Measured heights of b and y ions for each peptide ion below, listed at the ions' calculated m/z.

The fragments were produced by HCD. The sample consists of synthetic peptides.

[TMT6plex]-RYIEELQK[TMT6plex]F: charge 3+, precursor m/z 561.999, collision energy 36
pic 166.086 / 110 "y1", pic 193.639 / 110 "b1^2+", pic 275.171 / 100 "b2^2+",
pic 331.713 / 50 "b3^2+", pic 382.747 / 110 "y4^2+", pic 386.271 / 120 "b1",
pic 396.234 / 410 "b4^2+", pic 447.268 / 190 "y5^2+", pic 460.756 / 1000 "b5^2+",
pic 517.298 / 290 "b6^2+", pic 523.344 / 930 "y2", pic 549.335 / 50 "b2",
pic 568.332 / 20 "y7^2+", pic 581.327 / 450 "b7^2+", pic 651.403 / 680 "y3",
pic 662.419 / 50 "b3", pic 759.956 / 40 "b8^2+", pic 791.461 / 150 "b4",
pic 893.529 / 210 "y5", pic 920.504 / 380 "b5", pic 1022.572 / 70 "y6",
pic 1033.588 / 140 "b6", pic 1135.656 / 40 "y7", pic 1161.646 / 170 "b7",
pic 1298.719 / 20 "y8"

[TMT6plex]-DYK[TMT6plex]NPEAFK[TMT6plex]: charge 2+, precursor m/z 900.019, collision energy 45
pic 345.197 / 1000 "b1", pic 376.276 / 480 "y1", pic 490.284 / 60 "b4^2+",
pic 508.260 / 250 "b2", pic 523.344 / 250 "y2", pic 594.381 / 320 "y3",
pic 603.332 / 40 "b6^2+", pic 723.424 / 60 "y4", pic 820.477 / 450 "y5",
pic 865.518 / 300 "b3", pic 934.520 / 190 "y6", pic 979.561 / 420 "b4",
pic 1076.614 / 50 "b5", pic 1205.657 / 90 "b6"

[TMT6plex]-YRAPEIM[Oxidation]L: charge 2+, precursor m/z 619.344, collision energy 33
pic 132.102 / 60 "y1", pic 279.137 / 410 "y2", pic 359.216 / 40 "b4^2+",
pic 392.221 / 80 "y3", pic 393.234 / 90 "b1", pic 423.231 / 60 "y7^2+",
pic 423.737 / 1000 "b5^2+", pic 480.279 / 550 "b6^2+", pic 549.335 / 130 "b2",
pic 553.797 / 990 "b7^2+", pic 618.317 / 130 "y5", pic 689.354 / 30 "y6",
pic 845.455 / 50 "y7", pic 846.467 / 340 "b5", pic 959.551 / 290 "b6"

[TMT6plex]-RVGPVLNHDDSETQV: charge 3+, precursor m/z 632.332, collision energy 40
pic 118.086 / 125 "y1", pic 193.639 / 11 "b1^2+", pic 246.145 / 68 "y2",
pic 271.684 / 23 "b3^2+", pic 320.211 / 23 "b4^2+", pic 347.193 / 23 "y3",
pic 369.745 / 80 "b5^2+", pic 386.271 / 91 "b1", pic 426.287 / 125 "b6^2+",
pic 483.308 / 863 "b7^2+", pic 485.340 / 23 "b2", pic 542.361 / 23 "b3",
pic 551.838 / 307 "b8^2+", pic 609.351 / 614 "b9^2+", pic 666.865 / 1000 "b10^2+",
pic 710.381 / 193 "b11^2+", pic 738.482 / 68 "b5", pic 774.902 / 205 "b12^2+",
pic 825.426 / 23 "b13^2+", pic 851.566 / 136 "b6", pic 889.455 / 23 "b14^2+",
pic 965.609 / 227 "b7"

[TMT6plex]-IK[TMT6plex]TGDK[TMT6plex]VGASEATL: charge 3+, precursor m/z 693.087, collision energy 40
pic 132.102 / 392 "y1", pic 233.150 / 745 "y2", pic 343.254 / 275 "b1",
pic 350.760 / 137 "b2^2+", pic 401.284 / 78 "b3^2+", pic 429.794 / 59 "b4^2+",
pic 487.308 / 1000 "b5^2+", pic 665.937 / 216 "b6^2+", pic 700.512 / 59 "b2",
pic 715.471 / 177 "b7^2+", pic 743.982 / 216 "b8^2+", pic 779.500 / 255 "b9^2+",
pic 823.016 / 314 "b10^2+", pic 868.004 / 39 "y13^2+", pic 887.538 / 549 "b11^2+",
pic 923.056 / 137 "b12^2+", pic 973.608 / 294 "b5", pic 1104.646 / 59 "y9"

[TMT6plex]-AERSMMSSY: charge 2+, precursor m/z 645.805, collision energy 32
pic 182.081 / 915 "y1", pic 269.113 / 979 "y2", pic 301.207 / 192 "b1",
pic 337.195 / 340 "b4^2+", pic 356.145 / 213 "y3", pic 402.715 / 234 "b5^2+",
pic 430.250 / 362 "b2", pic 468.236 / 468 "b6^2+", pic 511.752 / 575 "b7^2+",
pic 555.268 / 1000 "b8^2+", pic 586.351 / 128 "b3", pic 804.424 / 170 "b5",
pic 861.359 / 447 "y7", pic 935.464 / 319 "b6", pic 990.402 / 192 "y8",
pic 1022.496 / 234 "b7", pic 1109.528 / 149 "b8"

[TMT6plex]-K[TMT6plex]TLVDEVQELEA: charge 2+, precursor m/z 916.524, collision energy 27
pic 219.098 / 20 "y2", pic 332.182 / 30 "y3", pic 461.224 / 10 "y4",
pic 572.853 / 140 "b6^2+", pic 587.428 / 20 "b1", pic 589.283 / 30 "y5",
pic 622.387 / 180 "b7^2+", pic 686.416 / 370 "b8^2+", pic 750.937 / 1000 "b9^2+",
pic 801.560 / 10 "b3", pic 807.479 / 430 "b10^2+", pic 872.001 / 370 "b11^2+",
pic 900.628 / 20 "b4", pic 1015.655 / 30 "b5", pic 1144.698 / 20 "b6",
pic 1243.766 / 40 "b7", pic 1371.825 / 20 "b8"

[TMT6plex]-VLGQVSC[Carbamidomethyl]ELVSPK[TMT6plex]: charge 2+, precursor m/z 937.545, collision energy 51
pic 329.239 / 1000 "b1", pic 376.276 / 300 "y1", pic 442.323 / 390 "b2",
pic 473.328 / 310 "y2", pic 499.344 / 410 "b3", pic 560.361 / 70 "y3",
pic 627.403 / 530 "b4", pic 659.429 / 20 "y4", pic 726.471 / 120 "b5",
pic 813.503 / 70 "b6", pic 973.534 / 30 "b7", pic 1102.576 / 20 "b8"

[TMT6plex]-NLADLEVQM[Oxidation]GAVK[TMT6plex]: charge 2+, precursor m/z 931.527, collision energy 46
pic 344.213 / 750 "b1", pic 376.276 / 370 "y1", pic 457.297 / 330 "b2",
pic 475.344 / 140 "y2", pic 528.334 / 200 "b3", pic 546.381 / 50 "y3",
pic 603.403 / 130 "y4", pic 643.361 / 1000 "b4", pic 756.445 / 220 "b5",
pic 885.488 / 360 "b6", pic 984.556 / 70 "b7", pic 1112.615 / 20 "b8"

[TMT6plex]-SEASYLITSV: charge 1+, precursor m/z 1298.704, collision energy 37
pic 205.118 / 20 "y2", pic 317.202 / 230 "b1", pic 419.250 / 80 "y4",
pic 446.245 / 560 "b2", pic 517.282 / 460 "b3", pic 604.314 / 1000 "b4",
pic 767.377 / 750 "b5", pic 853.467 / 200 "y8", pic 880.461 / 350 "b6",
pic 993.545 / 50 "b7"

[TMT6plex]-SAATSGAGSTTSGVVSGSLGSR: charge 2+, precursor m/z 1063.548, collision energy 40
pic 175.119 / 420 "y1", pic 262.151 / 70 "y2", pic 317.202 / 750 "b1",
pic 319.172 / 110 "y3", pic 388.239 / 1000 "b2", pic 432.257 / 120 "y4",
pic 459.276 / 820 "b3", pic 519.289 / 90 "y5", pic 560.324 / 510 "b4",
pic 576.310 / 170 "y6", pic 647.356 / 290 "b5", pic 663.342 / 220 "y7",
pic 704.378 / 390 "b6", pic 762.410 / 160 "y8", pic 775.415 / 360 "b7",
pic 832.436 / 290 "b8", pic 861.479 / 80 "y9", pic 918.500 / 210 "y10",
pic 919.468 / 230 "b9", pic 1005.532 / 290 "y11", pic 1020.516 / 140 "b10",
pic 1106.580 / 210 "y12", pic 1121.564 / 60 "b11", pic 1207.628 / 140 "y13",
pic 1208.596 / 150 "b12", pic 1265.617 / 210 "b13", pic 1294.660 / 100 "y14",
pic 1351.681 / 290 "y15", pic 1364.686 / 130 "b14", pic 1422.718 / 130 "y16",
pic 1479.740 / 250 "y17", pic 1566.772 / 290 "y18", pic 1667.819 / 160 "y19",
pic 1738.857 / 140 "y20", pic 1809.894 / 80 "y21", pic 1951.977 / 80 "b21"

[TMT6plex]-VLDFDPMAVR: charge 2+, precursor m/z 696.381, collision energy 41
pic 175.119 / 220 "y1", pic 274.187 / 20 "y2", pic 329.239 / 180 "b1",
pic 345.224 / 20 "y3", pic 442.323 / 60 "b2", pic 557.350 / 210 "b3",
pic 573.318 / 1000 "y5", pic 704.418 / 50 "b4", pic 819.445 / 360 "b5",
pic 835.413 / 40 "y7", pic 916.498 / 10 "b6", pic 950.440 / 20 "y8",
pic 1047.538 / 20 "b7", pic 1063.524 / 20 "y9", pic 1118.575 / 10 "b8"

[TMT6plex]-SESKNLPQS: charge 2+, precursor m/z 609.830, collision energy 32
pic 106.050 / 10 "y1", pic 234.108 / 50 "y2", pic 331.161 / 660 "y3",
pic 388.211 / 20 "b5^2+", pic 444.245 / 50 "y4", pic 444.753 / 80 "b6^2+",
pic 493.279 / 50 "b7^2+", pic 557.309 / 50 "b8^2+", pic 661.372 / 80 "b4",
pic 775.415 / 460 "b5", pic 888.499 / 1000 "b6"

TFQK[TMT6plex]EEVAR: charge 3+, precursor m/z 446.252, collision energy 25
pic 175.119 / 130 "y1", pic 246.156 / 40 "y2", pic 249.123 / 120 "b2",
pic 345.224 / 90 "y3", pic 367.724 / 70 "b4^2+", pic 377.182 / 20 "b3",
pic 432.245 / 60 "b5^2+", pic 474.267 / 100 "y4", pic 480.787 / 460 "y6^2+",
pic 544.817 / 1000 "y7^2+", pic 546.300 / 40 "b7^2+", pic 603.310 / 190 "y5",
pic 618.351 / 70 "y8^2+"